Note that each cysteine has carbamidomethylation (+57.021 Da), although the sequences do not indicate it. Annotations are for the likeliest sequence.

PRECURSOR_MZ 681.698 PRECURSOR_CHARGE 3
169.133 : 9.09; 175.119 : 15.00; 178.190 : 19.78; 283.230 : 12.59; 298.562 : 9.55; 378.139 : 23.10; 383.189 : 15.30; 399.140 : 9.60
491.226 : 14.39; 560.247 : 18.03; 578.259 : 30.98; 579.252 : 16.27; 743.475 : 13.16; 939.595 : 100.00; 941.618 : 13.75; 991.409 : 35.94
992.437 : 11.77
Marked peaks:
y1	175.119
b3	378.139
b4	491.226
b5-H2O	560.247
b5	578.259
y6	743.475
y8	939.595
b9	991.409
Rank 1: [Gln->pyro-Glu]-QHELSPDSNLPVQLLTIR
P(correct): 0.90
Chemical formula: C90H147N25O29
Intensity explained: 68%
Cleavages seen: 7 of 17
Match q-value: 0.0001
Taxon: Homo sapiens
Stretches of unproven order: Q1-E3, P6-N9, P11-V12, Q13-I17

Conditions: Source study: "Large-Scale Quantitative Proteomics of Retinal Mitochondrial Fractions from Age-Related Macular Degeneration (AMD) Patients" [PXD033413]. Taxonomy: Homo sapiens. The sample: material: retinal pigment epithelium, organelle-enriched fraction; clinical group: early AMD (Minnesota Grading System stage 2). Digestion enzyme: trypsin. The data come from Orbitrap Fusion Lumos.